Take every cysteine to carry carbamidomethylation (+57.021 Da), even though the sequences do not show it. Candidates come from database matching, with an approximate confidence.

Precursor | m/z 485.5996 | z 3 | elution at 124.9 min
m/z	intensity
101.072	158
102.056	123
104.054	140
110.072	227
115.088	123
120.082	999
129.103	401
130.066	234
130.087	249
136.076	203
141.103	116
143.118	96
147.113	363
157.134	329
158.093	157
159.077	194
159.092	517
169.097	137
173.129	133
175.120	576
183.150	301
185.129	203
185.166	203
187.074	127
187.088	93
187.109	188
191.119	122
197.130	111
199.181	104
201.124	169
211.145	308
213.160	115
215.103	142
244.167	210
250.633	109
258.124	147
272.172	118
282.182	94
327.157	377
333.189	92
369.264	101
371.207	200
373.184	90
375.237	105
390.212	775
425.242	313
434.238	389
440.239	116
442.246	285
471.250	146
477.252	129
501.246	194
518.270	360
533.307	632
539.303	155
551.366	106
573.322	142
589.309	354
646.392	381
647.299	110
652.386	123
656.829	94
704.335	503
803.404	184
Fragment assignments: 175.120 = y1 +R, 333.189 = y3 +SA, 390.212 = y4 +G, 518.270 = y5 +Q, 589.309 = y6 +A, 704.335 = y7 +D, 803.404 = y8 +V, 185.129 = b2 +LA, 371.207 = b3 +W, 442.246 = b4 +A, 539.303 = b5 +P, 652.386 = b6 +L, 158.093 = y1-NH3, 373.184 = y4-NH3, 501.246 = y5-NH3, 250.633 = y5-H2O++, 157.134 = a2, 282.182 = internal-APL, 425.242 = internal-PLVD, 101.072 = imm(Q), 159.092 = imm(W)
ID: LAWAPLVDAQGSAR, near certain, 99%
Modified residues: none | Molecular formula: C65H103N19O19 | Theoretical neutral mass: 1453.7678 Da | Bonds covered: 11 of 13 | From protein: Major facilitator superfamily domain-containing protein 3 (MFSD3, Q96ES6) | Protein positions: 54-67 | Protein's organism: Homo sapiens | Observed mass: 1453.777 Da

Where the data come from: This sample is of Homo sapiens origin. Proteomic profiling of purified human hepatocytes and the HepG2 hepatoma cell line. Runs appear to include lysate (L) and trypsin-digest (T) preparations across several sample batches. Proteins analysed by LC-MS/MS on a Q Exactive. The sample: method: Q Exactive, LC-MS/MS. Cleaved with trypsin. Which fragmentation method? HCD.